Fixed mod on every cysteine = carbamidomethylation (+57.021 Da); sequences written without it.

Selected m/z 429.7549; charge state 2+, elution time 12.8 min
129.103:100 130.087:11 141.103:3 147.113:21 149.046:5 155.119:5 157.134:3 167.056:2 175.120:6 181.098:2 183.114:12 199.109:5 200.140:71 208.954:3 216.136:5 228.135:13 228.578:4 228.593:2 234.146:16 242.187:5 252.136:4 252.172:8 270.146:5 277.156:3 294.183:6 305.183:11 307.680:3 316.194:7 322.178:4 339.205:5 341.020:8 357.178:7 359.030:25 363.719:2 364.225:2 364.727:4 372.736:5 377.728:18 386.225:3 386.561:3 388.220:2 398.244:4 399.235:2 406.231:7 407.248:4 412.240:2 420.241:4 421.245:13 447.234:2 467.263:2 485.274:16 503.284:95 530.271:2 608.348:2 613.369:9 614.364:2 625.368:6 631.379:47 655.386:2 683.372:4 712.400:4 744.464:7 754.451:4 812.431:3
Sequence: NLKPTASK - 99%
PTMs: none; Matched intensity: 76%; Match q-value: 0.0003; From protein: PDZ and LIM domain protein 4 (PDLIM4, P50479); Organism: Homo sapiens
Peaks accounted for:
129.103,y1-H2O
130.087,y1-NH3
147.113,y1
181.098,int(PT-H2O)
199.109,int(PT)
200.140,a2
216.136,y2-H2O
228.135,b2
234.146,y2
242.187,int(LK)
252.136,int(PTA-H2O)
270.146,int(PTA)
305.183,y3
307.680,y6-NH3++
316.194,y6++
339.205,b3-NH3
357.178,int(PTAS)
364.225,y7-NH3++
372.736,y7++
388.220,y4-H2O
398.244,int(KPTA)
406.231,y4
421.245,precursor-NH3++
485.274,y5-H2O
503.284,y5
608.348,b6-NH3
613.369,y6-H2O
625.368,b6
631.379,y6
712.400,b7
744.464,y7

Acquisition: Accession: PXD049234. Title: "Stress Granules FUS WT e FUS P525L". Sample source (organism): Homo sapiens. The sample: material: stress granule immunoprecipitate; genotype: FUS P525L; treatment: anti-GFP pull-down (GFP-G3BP1); stress: sodium arsenite 0.5 mM. Enzyme: trypsin. Run on Orbitrap Exploris 480, fragmented with HCD.